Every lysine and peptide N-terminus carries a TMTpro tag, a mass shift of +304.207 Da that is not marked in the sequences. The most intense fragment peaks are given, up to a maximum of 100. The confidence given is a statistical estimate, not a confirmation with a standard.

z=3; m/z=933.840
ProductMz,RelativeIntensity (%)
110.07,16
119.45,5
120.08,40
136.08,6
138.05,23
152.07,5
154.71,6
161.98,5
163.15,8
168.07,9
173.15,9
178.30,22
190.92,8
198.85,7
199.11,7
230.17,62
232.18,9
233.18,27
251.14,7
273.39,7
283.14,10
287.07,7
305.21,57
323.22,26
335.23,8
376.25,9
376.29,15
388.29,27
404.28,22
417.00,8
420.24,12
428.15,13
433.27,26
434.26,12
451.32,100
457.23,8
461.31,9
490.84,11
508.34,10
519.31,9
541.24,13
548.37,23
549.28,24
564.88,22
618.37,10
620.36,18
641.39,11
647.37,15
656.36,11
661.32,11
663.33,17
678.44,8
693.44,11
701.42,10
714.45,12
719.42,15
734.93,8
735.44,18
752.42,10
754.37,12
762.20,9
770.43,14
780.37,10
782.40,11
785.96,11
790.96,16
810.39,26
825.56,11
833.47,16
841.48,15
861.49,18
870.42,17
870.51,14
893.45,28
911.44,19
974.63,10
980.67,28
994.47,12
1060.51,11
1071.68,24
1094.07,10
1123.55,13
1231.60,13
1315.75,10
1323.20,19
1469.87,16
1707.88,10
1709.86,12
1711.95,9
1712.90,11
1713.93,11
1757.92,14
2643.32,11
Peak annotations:
- 120.08: Imm-F
- 305.21: intact tag
- 434.26: b1+
- 451.32: y1+
- 490.84: y3++
- 549.28: b2+
- 663.33: b4+
- 734.93: y7++
- 782.40: a5+
- 810.39: b5+
- 911.44: b6+
- 980.67: y3+
Best hit: EDGGFTFTATPEDFPKK
Chance of being right: 0.99
Calculated monoisotopic mass: 2798.4948 Da | Share of listed intensity explained: 25% | Backbone bonds with an ion: 8 of 16 | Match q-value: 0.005 | Organism: Mus musculus | Measured neutral mass: 2798.498 Da | Residues the ladder does not order: F7-T10, P11-F14, P15-K16

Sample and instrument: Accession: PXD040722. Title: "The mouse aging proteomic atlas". The sample comes from Mus musculus. Recorded for this sample: strain: C57BL/6J; genotype: wild type; mixed in run: ages 6, 15, 24 and 30 months. Enzyme: trypsin. Data were collected on Orbitrap Fusion Lumos.